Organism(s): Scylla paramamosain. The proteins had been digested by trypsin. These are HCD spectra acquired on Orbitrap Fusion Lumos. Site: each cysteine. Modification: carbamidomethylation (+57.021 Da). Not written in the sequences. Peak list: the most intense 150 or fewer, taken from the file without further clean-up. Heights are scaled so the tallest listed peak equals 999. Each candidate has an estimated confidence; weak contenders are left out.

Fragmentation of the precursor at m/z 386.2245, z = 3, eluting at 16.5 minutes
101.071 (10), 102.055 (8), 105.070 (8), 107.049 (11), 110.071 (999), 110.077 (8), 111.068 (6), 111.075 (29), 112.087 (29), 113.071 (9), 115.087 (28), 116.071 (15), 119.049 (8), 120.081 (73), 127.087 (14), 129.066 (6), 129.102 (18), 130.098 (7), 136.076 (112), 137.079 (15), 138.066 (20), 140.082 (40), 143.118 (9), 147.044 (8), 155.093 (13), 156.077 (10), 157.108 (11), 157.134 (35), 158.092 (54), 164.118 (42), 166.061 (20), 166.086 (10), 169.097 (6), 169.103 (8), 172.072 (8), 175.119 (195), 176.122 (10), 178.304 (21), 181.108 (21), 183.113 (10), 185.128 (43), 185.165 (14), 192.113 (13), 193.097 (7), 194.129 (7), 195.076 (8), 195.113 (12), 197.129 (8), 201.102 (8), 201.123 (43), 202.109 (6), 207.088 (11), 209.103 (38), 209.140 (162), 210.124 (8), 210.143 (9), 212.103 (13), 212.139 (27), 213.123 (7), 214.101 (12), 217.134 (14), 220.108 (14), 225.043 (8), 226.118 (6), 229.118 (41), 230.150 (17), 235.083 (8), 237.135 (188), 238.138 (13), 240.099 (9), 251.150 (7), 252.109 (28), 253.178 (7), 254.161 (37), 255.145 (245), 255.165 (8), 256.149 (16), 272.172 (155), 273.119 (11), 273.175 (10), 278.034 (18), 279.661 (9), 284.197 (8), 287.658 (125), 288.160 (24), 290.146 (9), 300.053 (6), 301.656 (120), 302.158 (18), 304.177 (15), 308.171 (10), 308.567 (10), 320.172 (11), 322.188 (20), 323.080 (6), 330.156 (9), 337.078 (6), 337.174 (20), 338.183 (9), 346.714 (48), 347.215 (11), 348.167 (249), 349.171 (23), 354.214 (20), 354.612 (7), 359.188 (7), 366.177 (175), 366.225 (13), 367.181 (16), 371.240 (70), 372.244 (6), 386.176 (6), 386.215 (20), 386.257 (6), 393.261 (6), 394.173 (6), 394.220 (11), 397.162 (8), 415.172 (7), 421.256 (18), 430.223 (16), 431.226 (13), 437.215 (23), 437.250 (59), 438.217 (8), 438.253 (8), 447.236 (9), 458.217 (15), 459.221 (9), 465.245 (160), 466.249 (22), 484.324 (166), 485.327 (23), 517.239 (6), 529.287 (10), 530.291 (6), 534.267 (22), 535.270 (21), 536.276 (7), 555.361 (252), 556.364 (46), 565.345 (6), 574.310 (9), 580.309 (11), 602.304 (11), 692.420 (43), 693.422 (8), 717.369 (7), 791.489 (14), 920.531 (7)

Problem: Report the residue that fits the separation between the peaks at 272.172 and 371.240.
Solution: For a gap of 99.068, the match is valine (V), with residue mass 99.068.

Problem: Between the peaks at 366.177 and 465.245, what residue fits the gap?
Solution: The gap is 99.068, which matches valine (V), residue mass 99.068.

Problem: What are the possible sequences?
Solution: HVEVHALVPR (99%)

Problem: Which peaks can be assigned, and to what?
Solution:
ion	m/z
y1	175.12
y2	272.17
y3	371.24
y4	484.32
y5	555.36
y6	692.42
y6++	346.71
y7	791.49
y8	920.53
b2	237.14
b3	366.18
b4	465.25
b5	602.30
b5++	301.66
b6++	337.17
y1-H2O	157.11
y1-NH3	158.09
y2-H2O	254.16
y2-NH3	255.15
y3-NH3	354.21
b3-H2O	348.17
b4-H2O	447.24
a2	209.14
a3	338.18
a4	437.25
a5	574.31
AL-CO internal	157.13
HA-CO internal	181.11
AL internal	185.13
VP internal	197.13
VE-CO internal	201.12
HA internal	209.10
VE internal	229.12
ALV internal	284.20
VHA internal	308.17
HAL internal	322.19
VHAL internal	421.26
EVHA internal	437.22
imm E	102.06
imm H	110.07
imm R-NH3	112.09
imm H 13C	111.08
y1 13C	176.12
a2 13C	210.14
b2 13C	238.14
y2-H2O 13C	255.17
y2-NH3 13C	256.15
y2 13C	273.18
b5++ 13C	302.16
y6++ 13C	347.22
b3-H2O 13C	349.17
b3 13C	367.18
y3 13C	372.24
EVHA internal 13C	438.22
a4 13C	438.25
b4 13C	466.25
y4 13C	485.33
y5 13C	556.36
y6 13C	693.42

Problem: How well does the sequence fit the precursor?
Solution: m/z (calc) = 386.2244; error = +0.3 ppm.